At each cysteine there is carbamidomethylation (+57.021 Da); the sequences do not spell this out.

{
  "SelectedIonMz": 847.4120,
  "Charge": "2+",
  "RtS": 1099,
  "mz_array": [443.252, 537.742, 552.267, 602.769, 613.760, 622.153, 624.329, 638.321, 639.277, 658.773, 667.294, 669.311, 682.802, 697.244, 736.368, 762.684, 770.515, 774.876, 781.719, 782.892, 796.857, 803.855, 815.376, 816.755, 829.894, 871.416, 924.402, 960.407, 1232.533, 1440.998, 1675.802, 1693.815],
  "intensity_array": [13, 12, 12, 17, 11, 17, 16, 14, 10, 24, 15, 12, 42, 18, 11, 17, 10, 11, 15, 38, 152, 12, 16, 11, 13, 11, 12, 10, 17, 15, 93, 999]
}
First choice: ERDQLQTSCNTLTK (90%)
Modified residues: only the fixed ones; Chemical formula: C67H116N22O27S; Share of listed intensity explained: 65%; Bonds covered: 4 of 13; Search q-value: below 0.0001; Observed mass: 1692.809 Da; Order not shown by the fragments: R2-S8, C9-N10, L12-K14
Matched peaks: 638.321 (y11-H2O^2), 667.294 (b11^2), 736.368 (y6), 782.892 (y13^2), 1232.533 (b10), 1693.815 (precursor)

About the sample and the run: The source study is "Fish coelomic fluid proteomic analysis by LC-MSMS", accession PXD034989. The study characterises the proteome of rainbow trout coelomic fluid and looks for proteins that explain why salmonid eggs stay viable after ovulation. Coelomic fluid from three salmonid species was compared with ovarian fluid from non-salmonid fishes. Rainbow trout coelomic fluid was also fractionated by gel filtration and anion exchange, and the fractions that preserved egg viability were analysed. Digestion of the proteins employed trypsin. Spectra from timsTOF Pro.